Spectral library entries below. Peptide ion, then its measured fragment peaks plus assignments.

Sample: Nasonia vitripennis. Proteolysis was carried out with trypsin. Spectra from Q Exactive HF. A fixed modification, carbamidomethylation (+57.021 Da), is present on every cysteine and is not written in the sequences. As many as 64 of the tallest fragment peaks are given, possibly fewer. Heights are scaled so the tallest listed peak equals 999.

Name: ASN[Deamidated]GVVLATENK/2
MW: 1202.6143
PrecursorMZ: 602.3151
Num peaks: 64
84.081 579 immonium K-NH3
86.097 631 immonium L/I
101.071 69
102.055 79 immonium E
110.071 216
120.081 247
129.102 999 y1-H2O+
129.113 35
130.086 226 y1-NH3+
131.081 92 a2+
136.076 333
143.117 38
147.113 446 y1+
159.075 108 b2+
159.112 38
171.111 37
175.119 281
184.108 57
185.127 34
209.091 83
212.101 81
226.118 234
226.155 35
242.149 123
243.143 111 y2-H2O+
244.128 62 y2-NH3+
244.164 68
260.195 40
261.154 72 y2+
272.123 58 int N[Deamidated]GV
275.206 90
340.198 52
341.142 34
356.228 62
373.208 119
437.248 57 y8++
486.302 468
491.243 40 y4+
518.257 70
545.797 142
546.776 69
562.283 136 y5+
582.952 63
584.303 105
592.810 40
593.303 142 precursor-H2O++
655.369 38
663.317 35
675.362 171 y6+
774.435 182 y7+
775.427 38
808.395 36
814.423 36 b9+
829.913 38
830.413 96
841.926 94
847.450 184
874.438 72
944.498 33
960.523 203
961.512 99
975.552 38
1045.540 35 y10+
1092.552 37
Estimated probability: 98%

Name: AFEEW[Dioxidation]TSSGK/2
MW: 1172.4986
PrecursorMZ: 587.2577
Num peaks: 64
84.045 95 immonium E-H2O
84.081 277 immonium K-NH3
86.097 936
87.056 74
101.071 111
102.055 151 immonium E
104.053 65
110.071 372
112.087 75
120.081 937 immonium F
129.102 553 y1-H2O+
130.086 105 y1-NH3+
133.043 98
136.076 425
147.113 231 y1+
157.134 108
173.128 231
175.119 297
183.113 54
183.149 57
185.128 67
186.123 104 y2-H2O+
191.118 999 a2+
199.180 50
200.139 119
201.099 51 b2-H2O+
201.123 138
204.134 141 y2+
219.113 547 b2+
223.106 82
241.081 82 int EE-H2O
249.123 83 int FE-CO
253.092 59
259.091 102 int EE
277.118 101 int FE
291.166 160 y3+
320.170 56
338.182 76
344.155 59
348.154 90 b3+
352.161 59
378.198 242 y4+
453.760 58
454.265 156
479.245 272 y5+
485.760 65
486.261 314
510.223 63
554.319 72
679.303 190 y6-H2O+
697.309 52 y6+
698.272 52
770.459 103
808.347 68 y7-H2O+
812.311 65
826.352 99 y7+
833.439 72
834.456 123
835.448 56
919.386 51
937.385 70 y8-H2O+
955.398 187 y8+
972.343 54
1059.374 68
Estimated probability: 90%

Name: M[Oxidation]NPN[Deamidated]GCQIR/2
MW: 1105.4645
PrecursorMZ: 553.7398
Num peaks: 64
84.045 100 immonium Q-NH3
84.081 139
86.097 90 immonium L/I
101.071 59 immonium Q
102.055 37
110.071 39
120.081 60
129.102 999
130.086 62
147.112 152
153.066 63
170.055 21
173.128 39
175.118 160 y1+
181.060 117
198.087 135 b2-CH4SO+
201.123 65
212.139 68
217.064 603
222.087 22
230.149 239
234.090 23 a2+
234.143 39
245.059 145 b2-NH3+
262.085 405 b2+
278.111 24
342.111 49 b3-NH3+
344.192 73
404.189 20
414.194 42
416.258 23 y3+
423.199 486 y7++
453.704 41
463.191 71
503.272 94
504.225 48
508.754 55
509.250 22
513.224 168
517.273 41
518.264 20
521.798 64
535.284 58
545.217 143
572.301 39
586.314 38
631.312 40
633.313 257 y5+
650.316 103
699.397 21
748.339 346 y6+
759.368 45
763.398 100
809.513 44
813.446 211
827.379 52
844.400 20
845.391 870 y7+
860.414 40
861.402 20
871.443 21
877.442 317
959.445 45
970.408 40
Estimated probability: 99%